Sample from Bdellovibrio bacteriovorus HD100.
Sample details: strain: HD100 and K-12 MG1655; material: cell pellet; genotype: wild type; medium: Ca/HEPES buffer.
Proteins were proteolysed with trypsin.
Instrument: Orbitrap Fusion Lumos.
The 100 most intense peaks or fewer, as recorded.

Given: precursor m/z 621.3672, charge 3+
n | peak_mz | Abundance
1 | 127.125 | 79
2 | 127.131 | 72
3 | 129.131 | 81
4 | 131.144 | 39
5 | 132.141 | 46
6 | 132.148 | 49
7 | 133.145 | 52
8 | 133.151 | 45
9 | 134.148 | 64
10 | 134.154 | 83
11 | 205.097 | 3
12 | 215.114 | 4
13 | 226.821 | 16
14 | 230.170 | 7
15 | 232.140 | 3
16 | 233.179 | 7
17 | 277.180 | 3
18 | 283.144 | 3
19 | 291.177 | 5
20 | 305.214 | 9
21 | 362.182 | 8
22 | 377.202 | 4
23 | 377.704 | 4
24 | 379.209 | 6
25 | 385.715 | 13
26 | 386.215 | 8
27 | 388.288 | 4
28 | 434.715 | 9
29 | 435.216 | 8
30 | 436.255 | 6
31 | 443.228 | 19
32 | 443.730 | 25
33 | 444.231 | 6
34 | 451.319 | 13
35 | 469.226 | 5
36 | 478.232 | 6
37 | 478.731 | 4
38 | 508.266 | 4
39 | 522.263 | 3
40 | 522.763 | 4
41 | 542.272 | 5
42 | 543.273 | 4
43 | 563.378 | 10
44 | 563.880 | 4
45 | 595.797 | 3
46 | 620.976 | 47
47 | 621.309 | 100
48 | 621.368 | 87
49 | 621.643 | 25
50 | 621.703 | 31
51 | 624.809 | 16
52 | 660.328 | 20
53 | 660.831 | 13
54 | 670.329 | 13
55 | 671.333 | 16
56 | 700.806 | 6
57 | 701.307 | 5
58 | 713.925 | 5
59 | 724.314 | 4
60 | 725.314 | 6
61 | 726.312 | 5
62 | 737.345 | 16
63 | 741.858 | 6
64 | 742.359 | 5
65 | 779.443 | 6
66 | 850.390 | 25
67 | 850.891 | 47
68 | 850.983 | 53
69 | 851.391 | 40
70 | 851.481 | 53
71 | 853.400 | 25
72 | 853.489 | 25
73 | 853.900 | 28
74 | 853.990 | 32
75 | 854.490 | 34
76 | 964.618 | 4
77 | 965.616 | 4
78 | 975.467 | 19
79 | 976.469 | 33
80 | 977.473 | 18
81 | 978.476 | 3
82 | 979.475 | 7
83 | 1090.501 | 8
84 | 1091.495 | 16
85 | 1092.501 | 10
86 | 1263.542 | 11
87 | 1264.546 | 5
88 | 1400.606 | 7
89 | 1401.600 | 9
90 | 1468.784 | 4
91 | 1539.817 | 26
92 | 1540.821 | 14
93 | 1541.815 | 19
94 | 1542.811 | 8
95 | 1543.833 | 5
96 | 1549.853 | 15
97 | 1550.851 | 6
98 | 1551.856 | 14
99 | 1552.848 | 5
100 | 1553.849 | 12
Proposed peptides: {"[TMTpro]-MGEDLEK[TMTpro]K[TMTpro]": "fairly confident, 90%"}
Modifications: a TMTpro tag on the N-terminus, a TMTpro tag on K7 and a TMTpro tag on K8; Formula: C63[13C]21H143N13[15N]6O24S; Matched intensity: 41%; Cleavages seen: 4 of 7; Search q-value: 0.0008; Protein match: OmpH protein (ompH, Q6MMX8); Location: 66-73; Species: Bdellovibrio bacteriovorus
Peak annotations: tag reporter 127.13 | tag reporter 127.13 | tag reporter 129.13 | tag reporter 131.14 | tag reporter 132.14 | tag reporter 132.15 | tag reporter 133.15 | tag reporter 133.15 | tag reporter 134.15 | tag reporter 134.15 | intact tag 305.21 | b1 436.26 | y1 451.32 | y4(2+) 563.38 | y4(2+) isotope 563.88 | p(3+) 621.37 | p(3+) isotope 621.70 | y7(2+) 713.93 | b4 737.35 | b6 979.48
Probably co-isolated: [TMTpro]-RHGDDSAFGAYFGR [z=3] - y2 232.14 | y3 379.21 | y4 542.27 | y6 670.33 | y9 975.47 | y10 1090.50